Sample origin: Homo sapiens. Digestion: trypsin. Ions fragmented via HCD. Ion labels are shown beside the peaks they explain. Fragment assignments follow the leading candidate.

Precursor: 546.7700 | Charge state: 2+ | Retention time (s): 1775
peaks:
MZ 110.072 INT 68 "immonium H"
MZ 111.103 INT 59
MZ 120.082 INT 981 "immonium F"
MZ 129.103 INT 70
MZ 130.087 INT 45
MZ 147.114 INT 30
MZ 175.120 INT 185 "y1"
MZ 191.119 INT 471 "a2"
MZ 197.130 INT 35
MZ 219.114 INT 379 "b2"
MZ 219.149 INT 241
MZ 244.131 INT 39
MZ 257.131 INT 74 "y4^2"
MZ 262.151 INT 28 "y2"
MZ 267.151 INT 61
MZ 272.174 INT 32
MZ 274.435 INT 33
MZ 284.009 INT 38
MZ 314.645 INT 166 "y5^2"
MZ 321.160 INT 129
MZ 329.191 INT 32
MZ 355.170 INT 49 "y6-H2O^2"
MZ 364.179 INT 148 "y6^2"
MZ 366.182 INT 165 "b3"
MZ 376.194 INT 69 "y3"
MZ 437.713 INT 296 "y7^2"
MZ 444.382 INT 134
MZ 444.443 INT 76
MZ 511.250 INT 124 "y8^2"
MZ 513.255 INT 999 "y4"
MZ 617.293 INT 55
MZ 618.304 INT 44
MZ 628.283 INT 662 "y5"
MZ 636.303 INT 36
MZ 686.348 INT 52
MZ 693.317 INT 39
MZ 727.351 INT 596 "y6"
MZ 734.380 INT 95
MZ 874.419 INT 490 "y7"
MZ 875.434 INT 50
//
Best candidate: AFFVDHNSR [0.90]
Modified residues: none
Calculated monoisotopic mass: 1091.5148 Da
Intensity explained: 81%
Bonds covered: 8 of 8
Source protein: E3 ubiquitin-protein ligase HECW2 (HECW2, Q9P2P5)
Position in protein: 1001-1009
Measured neutral mass: 1091.525 Da
Residues whose order the peaks leave open: none